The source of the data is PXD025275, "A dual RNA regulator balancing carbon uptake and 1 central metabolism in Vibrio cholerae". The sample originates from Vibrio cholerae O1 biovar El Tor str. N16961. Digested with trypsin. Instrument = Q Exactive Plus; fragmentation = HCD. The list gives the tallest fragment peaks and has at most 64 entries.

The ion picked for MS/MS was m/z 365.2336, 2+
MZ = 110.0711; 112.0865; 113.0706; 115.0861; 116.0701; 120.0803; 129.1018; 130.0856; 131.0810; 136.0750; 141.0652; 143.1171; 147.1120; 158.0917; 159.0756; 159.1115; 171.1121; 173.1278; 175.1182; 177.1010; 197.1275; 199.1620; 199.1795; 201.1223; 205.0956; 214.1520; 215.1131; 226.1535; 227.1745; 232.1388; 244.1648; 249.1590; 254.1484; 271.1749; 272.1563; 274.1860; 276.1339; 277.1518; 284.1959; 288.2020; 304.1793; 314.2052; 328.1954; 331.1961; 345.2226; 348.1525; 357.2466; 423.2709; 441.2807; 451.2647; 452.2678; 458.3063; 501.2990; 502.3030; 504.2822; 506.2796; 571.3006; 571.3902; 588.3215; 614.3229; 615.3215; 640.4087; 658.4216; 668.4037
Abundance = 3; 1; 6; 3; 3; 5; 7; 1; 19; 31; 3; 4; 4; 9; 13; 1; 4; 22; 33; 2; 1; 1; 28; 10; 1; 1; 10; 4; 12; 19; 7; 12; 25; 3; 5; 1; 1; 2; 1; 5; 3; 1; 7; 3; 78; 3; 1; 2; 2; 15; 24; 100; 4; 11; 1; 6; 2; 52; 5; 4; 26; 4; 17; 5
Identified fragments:
m/z 175.12: y1
m/z 232.14: y2
m/z 345.22: y3
m/z 458.31: y4
m/z 571.39: y5
m/z 658.42: y6
m/z 159.08: b2
m/z 272.16: b3
m/z 158.09: y1-17
m/z 215.11: y2-17
m/z 328.20: y3-17
m/z 441.28: y4-17
m/z 640.41: y6-18
m/z 141.07: b2-18
m/z 254.15: b3-18
m/z 131.08: a2
m/z 244.16: a3
m/z 143.12: IG-28 internal
m/z 171.11: IG internal
m/z 173.13: SL-28 internal
m/z 199.18: LL-28 internal
m/z 201.12: SL internal
m/z 227.17: LL internal
m/z 284.20: LIG internal
m/z 314.21: SLL internal
m/z 112.09: imm(R-17)
Match: ASLLIGR
Estimated confidence: 0.99
Alternative assignments: none found
Theoretical neutral mass: 728.4545 Da
Matched intensity: 69%
Bonds covered: 6 of 6
Source protein: Coproporphyrinogen-III oxidase (VC_0116, Q9KVM5)
Residues: 120-126